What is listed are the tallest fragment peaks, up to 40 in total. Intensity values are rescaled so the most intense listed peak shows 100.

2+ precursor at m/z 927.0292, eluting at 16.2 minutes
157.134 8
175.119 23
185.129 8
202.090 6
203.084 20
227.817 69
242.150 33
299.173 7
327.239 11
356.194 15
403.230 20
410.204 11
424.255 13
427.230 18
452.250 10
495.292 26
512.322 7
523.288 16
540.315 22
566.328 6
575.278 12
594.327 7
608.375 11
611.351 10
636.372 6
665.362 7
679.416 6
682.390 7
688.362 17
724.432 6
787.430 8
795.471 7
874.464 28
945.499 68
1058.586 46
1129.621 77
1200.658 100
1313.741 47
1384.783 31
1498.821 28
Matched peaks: [(175.119, "y1"), (403.230, "y3"), (575.278, "y5"), (688.362, "y6"), (787.430, "y7"), (874.464, "y8"), (945.499, "y9"), (1058.586, "y10"), (1129.621, "y11"), (1200.658, "y12"), (1313.741, "y13"), (1384.783, "y14"), (1498.821, "y15"), (185.129, "b2"), (242.150, "b3"), (540.315, "b6"), (724.432, "b8"), (795.471, "b9"), (452.250, "b5-NH3"), (523.288, "b6-NH3"), (636.372, "b7-NH3"), (157.134, "a2"), (512.322, "a6"), (299.173, "internal-LNA"), (356.194, "internal-AGLN")]
Possible identities:
  IAGLNALAAIASVIGDLDR | firm
Mods: none
Molecular formula: C81H141N23O26
Intensity explained: 74%
Cleavages seen: 15 of 18
Precursor neutral mass: 1852.044 Da

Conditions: Recorded for this sample: material: bacterial colonies isolated from retail chicken meat; medium: selective agar, microaerobic, 37 °C; extract: whole-cell lysate, in-gel trypsin digest. Enzyme used for proteolysis: trypsin. Source instrument: Orbitrap Exploris 240.